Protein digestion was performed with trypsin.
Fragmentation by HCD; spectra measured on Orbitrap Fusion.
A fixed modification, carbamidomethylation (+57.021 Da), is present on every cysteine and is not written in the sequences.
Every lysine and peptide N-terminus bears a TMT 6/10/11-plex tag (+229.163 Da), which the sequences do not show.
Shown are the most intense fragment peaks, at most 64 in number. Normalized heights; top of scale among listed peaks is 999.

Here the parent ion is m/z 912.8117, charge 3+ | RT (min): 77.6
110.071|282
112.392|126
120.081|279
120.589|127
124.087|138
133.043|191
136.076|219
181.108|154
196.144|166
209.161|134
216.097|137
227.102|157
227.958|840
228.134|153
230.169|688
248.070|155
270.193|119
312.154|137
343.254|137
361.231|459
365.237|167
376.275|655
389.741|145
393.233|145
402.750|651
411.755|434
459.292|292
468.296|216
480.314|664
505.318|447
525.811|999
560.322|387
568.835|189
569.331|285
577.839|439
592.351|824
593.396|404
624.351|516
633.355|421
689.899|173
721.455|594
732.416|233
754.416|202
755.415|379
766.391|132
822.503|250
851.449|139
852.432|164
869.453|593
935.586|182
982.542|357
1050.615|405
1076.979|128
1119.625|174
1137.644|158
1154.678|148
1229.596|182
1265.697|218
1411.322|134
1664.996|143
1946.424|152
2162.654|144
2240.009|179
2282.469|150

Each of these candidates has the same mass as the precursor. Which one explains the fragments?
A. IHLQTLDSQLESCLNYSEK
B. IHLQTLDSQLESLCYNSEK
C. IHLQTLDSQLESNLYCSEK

Best fit: A

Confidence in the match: 99%
Explained peaks: {"110.07": "imm H", "133.04": "imm C(cam)", "136.08": "imm Y", "216.10": "int(SQ)", "228.13": "int(LN)", "230.17": "tag ion", "248.07": "int(SC)", "343.25": "b1", "361.23": "b4²⁺", "376.28": "y1", "402.75": "b5-H2O²⁺", "411.76": "b5²⁺", "459.29": "b6-H2O²⁺", "468.30": "b6²⁺", "480.31": "b2", "505.32": "y2", "525.81": "b7²⁺", "560.32": "b8-H2O²⁺", "569.33": "b8²⁺", "592.35": "y3", "593.40": "b3", "624.35": "b9-H2O²⁺", "633.36": "b9²⁺", "689.90": "b10²⁺", "721.46": "b4", "754.42": "b11²⁺", "755.42": "y4", "822.50": "b5", "851.45": "y5-H2O", "852.43": "y5-NH3", "869.45": "y5", "935.59": "b6", "982.54": "y6", "1050.62": "b7", "1119.63": "b8-H2O", "1137.64": "b8", "1229.60": "y8", "1265.70": "b9"}